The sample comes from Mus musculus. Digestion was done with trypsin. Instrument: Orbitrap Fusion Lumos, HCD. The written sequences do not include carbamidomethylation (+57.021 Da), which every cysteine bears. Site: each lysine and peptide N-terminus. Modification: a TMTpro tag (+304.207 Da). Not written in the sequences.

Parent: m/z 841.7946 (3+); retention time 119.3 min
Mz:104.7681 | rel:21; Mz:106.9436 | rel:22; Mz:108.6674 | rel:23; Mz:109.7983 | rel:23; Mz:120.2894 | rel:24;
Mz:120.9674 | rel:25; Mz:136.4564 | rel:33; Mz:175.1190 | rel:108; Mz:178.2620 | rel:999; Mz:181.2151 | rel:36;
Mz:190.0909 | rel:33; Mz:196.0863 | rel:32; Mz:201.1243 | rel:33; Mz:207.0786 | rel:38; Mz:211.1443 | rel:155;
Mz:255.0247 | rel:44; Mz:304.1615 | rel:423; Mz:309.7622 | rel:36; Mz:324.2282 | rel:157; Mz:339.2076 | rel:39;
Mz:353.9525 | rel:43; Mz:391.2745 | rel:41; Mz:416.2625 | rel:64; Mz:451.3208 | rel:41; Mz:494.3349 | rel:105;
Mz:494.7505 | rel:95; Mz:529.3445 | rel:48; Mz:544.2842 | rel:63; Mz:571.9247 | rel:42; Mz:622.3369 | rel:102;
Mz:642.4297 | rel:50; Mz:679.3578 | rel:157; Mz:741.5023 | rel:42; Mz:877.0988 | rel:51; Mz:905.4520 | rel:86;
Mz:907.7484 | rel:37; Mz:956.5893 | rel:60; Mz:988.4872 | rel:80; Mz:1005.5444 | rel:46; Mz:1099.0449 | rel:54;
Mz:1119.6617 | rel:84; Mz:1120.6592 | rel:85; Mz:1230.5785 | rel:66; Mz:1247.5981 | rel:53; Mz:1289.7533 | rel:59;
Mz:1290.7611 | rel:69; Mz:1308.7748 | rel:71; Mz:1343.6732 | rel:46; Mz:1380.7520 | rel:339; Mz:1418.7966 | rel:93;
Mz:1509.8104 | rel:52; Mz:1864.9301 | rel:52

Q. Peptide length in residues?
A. It has 21 residues.

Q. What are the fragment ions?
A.
y1	175.1190
y4	416.2625
y5	529.3445
b3	622.3369
y6	642.4297
b4	679.3578
y7	741.5023
b6	905.4520
y9	956.5893
b7-H2O	988.4872
y10	1119.6617
y10 isotope	1120.6592
y12	1289.7533
y12 isotope	1290.7611
y13	1418.7966
b15-NH3	1864.9301

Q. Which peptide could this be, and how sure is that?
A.
1) STEGPETVEGIYNTVLLAIGR (99%)

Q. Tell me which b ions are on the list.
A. b3, b4 and b6.

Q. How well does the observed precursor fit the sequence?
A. That is an error of +2.7 ppm, since the calculated m/z is 841.7924.

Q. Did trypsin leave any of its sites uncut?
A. Missed cleavages: none.

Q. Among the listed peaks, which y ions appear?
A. y1, y4, y5, y6, y7, y9, y10, y12 and y13.